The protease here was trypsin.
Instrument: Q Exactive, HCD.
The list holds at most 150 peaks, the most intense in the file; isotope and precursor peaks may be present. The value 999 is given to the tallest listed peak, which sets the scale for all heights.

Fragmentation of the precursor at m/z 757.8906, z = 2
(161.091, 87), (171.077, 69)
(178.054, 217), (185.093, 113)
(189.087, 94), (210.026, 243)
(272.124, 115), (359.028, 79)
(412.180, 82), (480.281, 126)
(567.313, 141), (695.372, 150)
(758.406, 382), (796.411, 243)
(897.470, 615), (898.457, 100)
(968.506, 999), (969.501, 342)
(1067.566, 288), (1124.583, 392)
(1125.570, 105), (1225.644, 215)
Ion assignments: y4 = 480.281; y5 +S = 567.313; y6 +Q = 695.372; y8 +TT = 897.470; y9 +A = 968.506; y10 +V = 1067.566; y11 +G = 1124.583; y12 +T = 1225.644; b2 +TS = 189.087; b2-H2O = 171.077; b3-H2O = 272.124; a2 = 161.091; internal-SP = 185.093; y9 iso1 = 969.501
ID: TSTTGVATTQSPTPR[Label:13C(6)15N(4)]
Probability correct: 99%
Formula: C55[13C]6H105N15[15N]4O25
Theoretical neutral mass: 1513.7612 Da
Intensity explained: 72%
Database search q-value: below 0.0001